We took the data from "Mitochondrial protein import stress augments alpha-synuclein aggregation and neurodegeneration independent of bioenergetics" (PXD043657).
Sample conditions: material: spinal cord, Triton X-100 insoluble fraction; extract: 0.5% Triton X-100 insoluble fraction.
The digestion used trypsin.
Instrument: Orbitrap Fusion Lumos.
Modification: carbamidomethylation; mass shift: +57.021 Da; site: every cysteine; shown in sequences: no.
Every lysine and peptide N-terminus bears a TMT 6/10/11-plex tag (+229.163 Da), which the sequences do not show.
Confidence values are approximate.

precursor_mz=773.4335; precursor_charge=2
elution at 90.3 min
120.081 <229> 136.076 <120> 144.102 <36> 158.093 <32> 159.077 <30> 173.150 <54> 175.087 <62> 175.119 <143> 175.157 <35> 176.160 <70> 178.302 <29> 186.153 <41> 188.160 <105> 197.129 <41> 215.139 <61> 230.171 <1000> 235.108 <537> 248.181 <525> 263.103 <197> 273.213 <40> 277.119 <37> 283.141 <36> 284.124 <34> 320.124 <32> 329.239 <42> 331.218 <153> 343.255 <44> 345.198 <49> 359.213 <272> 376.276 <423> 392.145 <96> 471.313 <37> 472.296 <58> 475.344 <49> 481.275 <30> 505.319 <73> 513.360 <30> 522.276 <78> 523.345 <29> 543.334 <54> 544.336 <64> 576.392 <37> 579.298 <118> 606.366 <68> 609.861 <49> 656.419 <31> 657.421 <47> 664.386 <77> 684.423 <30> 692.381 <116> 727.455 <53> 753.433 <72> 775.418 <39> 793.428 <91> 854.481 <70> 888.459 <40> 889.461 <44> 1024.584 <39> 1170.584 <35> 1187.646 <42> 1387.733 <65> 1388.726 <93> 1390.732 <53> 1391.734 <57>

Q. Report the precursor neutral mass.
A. A neutral mass of 1544.852 Da follows from (m/z − 1.00728) × 2.

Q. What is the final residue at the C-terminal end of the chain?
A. K, lysine.

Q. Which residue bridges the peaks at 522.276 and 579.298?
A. Gap 57.022: glycine (G), residue mass 57.021.

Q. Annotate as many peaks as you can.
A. imm. F (120.081), imm. Y (136.076), whole tag (230.171), a(1) (331.218), b(1) (359.213), y(1) (376.276), y(2) (505.319), b(2) (522.276), b(3) (579.298), y(3) (606.366), a(4) (664.386), b(4) (692.381), y(4) (753.433), b(5)-H2O (775.418), b(5) (793.428), y(5) (854.481), y(7) (1024.584), b(8) (1170.584), y(8) (1187.646)

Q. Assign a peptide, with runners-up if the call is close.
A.
  EYGLTFTEK | 99%

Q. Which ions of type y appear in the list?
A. y1, y2, y3, y4, y5, y7 and y8.

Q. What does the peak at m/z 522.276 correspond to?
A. m/z 522.276 is assigned as b(2), that is, the first 2 residues (EY), charge 1+.